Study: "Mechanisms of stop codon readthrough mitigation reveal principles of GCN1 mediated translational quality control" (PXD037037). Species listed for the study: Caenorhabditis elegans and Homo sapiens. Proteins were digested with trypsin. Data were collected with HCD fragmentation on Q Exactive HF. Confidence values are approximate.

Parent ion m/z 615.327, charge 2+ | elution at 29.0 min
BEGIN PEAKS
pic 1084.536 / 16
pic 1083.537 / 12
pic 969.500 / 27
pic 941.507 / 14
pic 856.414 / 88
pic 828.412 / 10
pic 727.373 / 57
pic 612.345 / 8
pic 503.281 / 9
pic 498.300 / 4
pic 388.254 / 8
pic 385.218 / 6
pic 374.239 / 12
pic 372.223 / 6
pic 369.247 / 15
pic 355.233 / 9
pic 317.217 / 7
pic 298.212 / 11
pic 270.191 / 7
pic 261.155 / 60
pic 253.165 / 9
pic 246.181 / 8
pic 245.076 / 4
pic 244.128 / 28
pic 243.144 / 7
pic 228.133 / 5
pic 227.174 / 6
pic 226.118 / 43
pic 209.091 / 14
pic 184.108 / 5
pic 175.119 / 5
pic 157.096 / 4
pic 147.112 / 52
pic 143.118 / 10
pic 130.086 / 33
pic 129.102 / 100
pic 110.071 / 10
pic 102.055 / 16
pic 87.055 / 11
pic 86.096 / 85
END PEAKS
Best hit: IRDLNDEINK, 0.99
Mods: none
Elemental formula: C51H88N16O19
Theoretical neutral mass: 1228.6412 Da
Matched intensity: 79%
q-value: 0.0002
From protein: Pre-mRNA-splicing factor ISY1 homolog (ISY1, Q9ULR0)
Location: 70-79
Protein's organism: Homo sapiens
Fragment annotation: 147.112 -> y1; 261.155 -> y2; 374.239 -> y3; 503.281 -> y4; 270.191 -> b2; 385.218 -> b3; 498.300 -> b4; 612.345 -> b5; 727.373 -> b6; 856.414 -> b7; 969.500 -> b8; 1083.537 -> b9; 129.102 -> y1-H2O; 130.086 -> y1-NH3; 243.144 -> y2-H2O; 244.128 -> y2-NH3; 828.412 -> y7-NH3; 253.165 -> b2-NH3; 941.507 -> a8; 228.133 -> internal LN; 245.076 -> internal DE; 86.096 -> L/I immonium; 87.055 -> N immonium; 102.055 -> E immonium